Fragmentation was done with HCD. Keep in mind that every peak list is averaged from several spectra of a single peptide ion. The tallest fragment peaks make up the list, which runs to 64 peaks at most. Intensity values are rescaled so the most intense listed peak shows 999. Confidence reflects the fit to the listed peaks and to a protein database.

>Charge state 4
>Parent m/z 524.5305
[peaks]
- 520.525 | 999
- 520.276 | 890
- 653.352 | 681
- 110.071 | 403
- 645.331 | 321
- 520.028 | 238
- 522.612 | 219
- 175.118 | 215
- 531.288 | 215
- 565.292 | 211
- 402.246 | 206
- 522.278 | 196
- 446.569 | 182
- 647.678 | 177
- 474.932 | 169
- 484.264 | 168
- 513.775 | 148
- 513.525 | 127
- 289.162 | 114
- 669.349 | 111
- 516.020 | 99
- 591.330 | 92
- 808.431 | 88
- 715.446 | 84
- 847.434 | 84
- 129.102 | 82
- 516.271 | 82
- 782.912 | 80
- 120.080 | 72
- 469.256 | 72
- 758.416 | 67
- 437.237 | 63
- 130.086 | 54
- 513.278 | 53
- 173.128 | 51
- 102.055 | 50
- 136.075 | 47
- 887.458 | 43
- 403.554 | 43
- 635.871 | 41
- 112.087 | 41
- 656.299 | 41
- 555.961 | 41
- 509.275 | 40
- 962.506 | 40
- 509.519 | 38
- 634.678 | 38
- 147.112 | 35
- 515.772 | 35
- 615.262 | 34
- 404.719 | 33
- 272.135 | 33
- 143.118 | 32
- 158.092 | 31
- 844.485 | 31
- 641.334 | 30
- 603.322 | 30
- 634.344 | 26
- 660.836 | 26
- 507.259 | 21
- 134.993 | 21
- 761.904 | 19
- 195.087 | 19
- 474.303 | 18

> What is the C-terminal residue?
It is arginine (R).

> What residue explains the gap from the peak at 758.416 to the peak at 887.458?
The peaks are 129.042 apart, matching glutamate (E) with residue mass 129.043.

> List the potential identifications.
1. HGETLRRTKEEINELNR [0.99]

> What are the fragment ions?
102.06 is immonium E, 110.07 is immonium H, 112.09 is immonium R-NH3, 158.09 is y1-NH3, 175.12 is y1, 195.09 is b2, 272.14 is y2-NH3, 289.16 is y2, 402.25 is y3, 403.55 is b10+++, 446.57 is b11+++, 484.26 is b12+++, 513.28 is y4-H2O, 520.03 is prec-H2O++++, 520.28 is prec-NH3++++, 520.53 is prec-NH3++++ isotope, 522.28 is b13+++, 522.61 is b13+++ isotope, 531.29 is y4, 565.29 is b14+++, 591.33 is y14+++, 634.34 is y15+++, 634.68 is y15+++ isotope, 645.33 is y5, 653.35 is y16+++, 660.84 is b11-NH3++, 669.35 is b11++, 758.42 is y6, 782.91 is b13++, 847.43 is b14++, 887.46 is y7

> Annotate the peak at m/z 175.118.
The signal at m/z 175.118 is annotated y1: the last residue (R), charge 1+.

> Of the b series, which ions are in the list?
b2, b10, b11, b12, b13 and b14.